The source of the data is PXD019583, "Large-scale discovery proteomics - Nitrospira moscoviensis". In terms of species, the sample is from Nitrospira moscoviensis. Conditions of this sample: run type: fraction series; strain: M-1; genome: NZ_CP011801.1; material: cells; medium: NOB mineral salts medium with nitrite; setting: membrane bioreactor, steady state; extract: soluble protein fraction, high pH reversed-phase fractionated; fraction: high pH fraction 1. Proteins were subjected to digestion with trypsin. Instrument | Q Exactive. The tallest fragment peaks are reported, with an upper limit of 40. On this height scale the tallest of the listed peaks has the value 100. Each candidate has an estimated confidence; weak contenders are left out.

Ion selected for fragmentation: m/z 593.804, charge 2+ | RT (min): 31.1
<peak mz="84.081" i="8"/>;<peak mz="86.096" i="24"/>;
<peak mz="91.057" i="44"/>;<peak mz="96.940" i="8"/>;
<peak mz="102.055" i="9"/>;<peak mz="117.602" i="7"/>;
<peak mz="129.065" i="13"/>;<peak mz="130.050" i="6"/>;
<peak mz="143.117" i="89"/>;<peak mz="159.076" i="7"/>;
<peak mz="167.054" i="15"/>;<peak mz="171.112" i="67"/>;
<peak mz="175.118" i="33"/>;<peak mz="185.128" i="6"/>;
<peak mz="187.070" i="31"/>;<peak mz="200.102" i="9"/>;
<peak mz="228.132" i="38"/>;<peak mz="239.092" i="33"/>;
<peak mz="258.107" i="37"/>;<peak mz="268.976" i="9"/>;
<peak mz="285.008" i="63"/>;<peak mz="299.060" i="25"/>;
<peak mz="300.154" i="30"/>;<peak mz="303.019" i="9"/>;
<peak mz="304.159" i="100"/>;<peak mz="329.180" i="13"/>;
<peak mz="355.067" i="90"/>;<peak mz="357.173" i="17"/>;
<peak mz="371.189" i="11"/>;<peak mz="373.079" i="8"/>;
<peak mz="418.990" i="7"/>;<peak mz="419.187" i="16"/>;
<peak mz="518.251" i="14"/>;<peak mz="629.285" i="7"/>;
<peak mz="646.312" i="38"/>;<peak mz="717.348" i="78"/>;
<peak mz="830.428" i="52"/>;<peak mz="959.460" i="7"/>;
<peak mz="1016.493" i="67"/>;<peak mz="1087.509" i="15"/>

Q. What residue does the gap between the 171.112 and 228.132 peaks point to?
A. The gap equals 57.020 and corresponds to glycine (G), which has a residue mass of 57.021.

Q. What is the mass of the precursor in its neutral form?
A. First m/z − 1.00728, then × 2: 1185.593 Da.

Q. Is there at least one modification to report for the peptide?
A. No, none to report.

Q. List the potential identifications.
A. VAGELAQVDER
Confidence: secure, 99%
Lower-ranked matches: none in contention

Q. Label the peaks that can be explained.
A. 304.159 y2; 143.117 a2; 717.348 y6; 171.112 b2; 1016.493 y9; 830.428 y7; 228.132 b3; 646.312 y5; 258.107 AGE internal; 175.118 y1; 187.070 GE internal; 300.154 GEL internal; 86.096 imm. L/I; 357.173 b4; 419.187 y3; 518.251 y4; 129.065 AG internal; 329.180 a4; 371.189 AGEL internal; 200.102 AQ internal; 102.055 imm. E; 629.285 y5-NH3; 159.076 GE-CO internal; 185.128 LA internal

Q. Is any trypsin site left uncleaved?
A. Zero missed sites.

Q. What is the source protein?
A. Ribosome maturation factor RimP (yhbC, A0A0K2GJ05), residues 121 to 131.

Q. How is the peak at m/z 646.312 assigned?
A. Ion: y5. m/z: 646.312. Corresponds to the last 5 residues (QVDER), charge 1+.